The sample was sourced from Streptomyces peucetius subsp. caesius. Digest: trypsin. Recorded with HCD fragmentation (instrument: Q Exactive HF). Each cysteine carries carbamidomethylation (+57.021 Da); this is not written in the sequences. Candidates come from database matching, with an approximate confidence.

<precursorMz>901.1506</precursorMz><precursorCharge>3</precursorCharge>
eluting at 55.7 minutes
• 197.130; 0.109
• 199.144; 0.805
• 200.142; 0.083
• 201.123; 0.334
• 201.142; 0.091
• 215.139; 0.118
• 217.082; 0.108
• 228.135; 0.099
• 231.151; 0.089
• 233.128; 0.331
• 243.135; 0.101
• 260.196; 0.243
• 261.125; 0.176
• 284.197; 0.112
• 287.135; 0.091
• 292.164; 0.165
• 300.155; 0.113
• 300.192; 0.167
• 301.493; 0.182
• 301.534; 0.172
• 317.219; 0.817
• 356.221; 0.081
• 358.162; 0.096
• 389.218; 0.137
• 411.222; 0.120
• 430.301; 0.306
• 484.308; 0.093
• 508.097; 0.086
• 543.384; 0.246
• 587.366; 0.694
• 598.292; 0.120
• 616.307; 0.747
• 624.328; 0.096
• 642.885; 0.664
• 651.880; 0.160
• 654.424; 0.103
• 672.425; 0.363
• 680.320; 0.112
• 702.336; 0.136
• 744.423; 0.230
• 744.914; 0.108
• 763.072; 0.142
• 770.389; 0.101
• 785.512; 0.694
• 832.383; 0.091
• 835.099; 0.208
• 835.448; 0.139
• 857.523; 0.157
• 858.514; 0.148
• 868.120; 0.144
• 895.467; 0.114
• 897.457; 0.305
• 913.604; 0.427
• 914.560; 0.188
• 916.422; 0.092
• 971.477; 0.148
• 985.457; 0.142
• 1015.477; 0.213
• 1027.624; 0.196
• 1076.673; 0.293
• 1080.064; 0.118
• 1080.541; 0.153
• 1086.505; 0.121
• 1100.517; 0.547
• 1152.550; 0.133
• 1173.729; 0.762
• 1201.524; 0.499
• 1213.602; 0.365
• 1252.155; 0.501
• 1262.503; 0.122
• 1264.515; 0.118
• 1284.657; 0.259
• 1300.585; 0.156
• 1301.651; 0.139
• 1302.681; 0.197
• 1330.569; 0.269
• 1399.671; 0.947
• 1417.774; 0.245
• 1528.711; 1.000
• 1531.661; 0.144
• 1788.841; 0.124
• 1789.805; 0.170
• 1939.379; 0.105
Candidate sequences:
#1 VVTDEAAREELADEPYKLELIGLK (prob. 50%)
#2 VVTDEAAREELADEPYKLELIGIK (prob. 50%)
Precursor neutral mass: 2700.430 Da
Peaks accounted for (top candidate): 199.144 = b2 | 201.123 = int VT | 215.139 = int EL-CO | 217.082 = int TD | 233.128 = int PY-CO | 243.135 = int EL | 260.196 = y2 | 261.125 = int PY | 284.197 = int LIG | 292.164 = int YK | 300.155 = int LAD | 300.192 = b3 | 317.219 = y3 | 389.218 = int PYK | 430.301 = y4 | 484.308 = int KLEL | 543.384 = y5 | 587.366 = y10++ | 598.292 = b11-H2O++ | 642.885 = y11-H2O++ | 651.880 = y11++ | 654.424 = y6-H2O | 672.425 = y6 | 744.423 = int PYKLEL | 744.914 = y13++ | 785.512 = y7 | 835.099 = y22+++ | 868.120 = y23+++ | 895.467 = prec-NH3+++ | 913.604 = y8 | 971.477 = b9 | 1076.673 = y9 | 1100.517 = b10 | 1173.729 = y10 | 1213.602 = b11 | 1252.155 = y22++ | 1284.657 = b12 | 1399.671 = b13 | 1417.774 = y12 | 1528.711 = b14 | 1788.841 = b16